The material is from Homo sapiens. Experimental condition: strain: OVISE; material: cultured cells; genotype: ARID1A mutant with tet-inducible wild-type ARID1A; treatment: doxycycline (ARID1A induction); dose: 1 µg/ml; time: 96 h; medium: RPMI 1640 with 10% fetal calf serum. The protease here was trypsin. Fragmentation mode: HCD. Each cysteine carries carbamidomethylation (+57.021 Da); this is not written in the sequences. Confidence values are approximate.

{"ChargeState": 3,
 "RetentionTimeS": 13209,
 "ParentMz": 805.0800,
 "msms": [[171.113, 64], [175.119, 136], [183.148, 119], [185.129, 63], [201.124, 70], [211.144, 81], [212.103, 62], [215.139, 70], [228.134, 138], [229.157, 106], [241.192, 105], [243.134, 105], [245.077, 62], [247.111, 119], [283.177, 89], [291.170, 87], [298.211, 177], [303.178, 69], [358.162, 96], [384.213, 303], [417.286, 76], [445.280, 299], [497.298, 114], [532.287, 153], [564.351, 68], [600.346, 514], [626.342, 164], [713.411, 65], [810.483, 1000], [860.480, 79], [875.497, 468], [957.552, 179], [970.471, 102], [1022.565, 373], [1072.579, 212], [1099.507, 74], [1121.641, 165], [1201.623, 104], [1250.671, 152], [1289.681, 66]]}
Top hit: (ac)-LLDIESQEELEDFPLPTVQR 99%
Chemical formula: C107H169N25O38
Mass error: +5.0 ppm
Explained intensity: 58%
From protein: Epidermal growth factor receptor kinase substrate 8-like protein 2 (EPS8L2, Q9H6S3)
Location: 103-122
Observed mass: 2412.218 Da
Order not fixed by the main ion series: L1-D3, S6-E8, P14-L15, P16-V18
Identified fragments: 175.119 -> y1, 183.148 -> internal-PL-CO, 201.124 -> internal-TV, 211.144 -> internal-PL, 215.139 -> internal-IE-CO, 228.134 -> internal-VQ, 241.192 -> a2, 243.134 -> internal-IE, 245.077 -> internal-ED, 303.178 -> y2, 358.162 -> internal-DIE, 384.213 -> b3, 497.298 -> b4, 600.346 -> y5, 626.342 -> b5, 810.483 -> y7, 957.552 -> y8, 970.471 -> b8, 1072.579 -> y9, 1099.507 -> b9, 1201.623 -> y10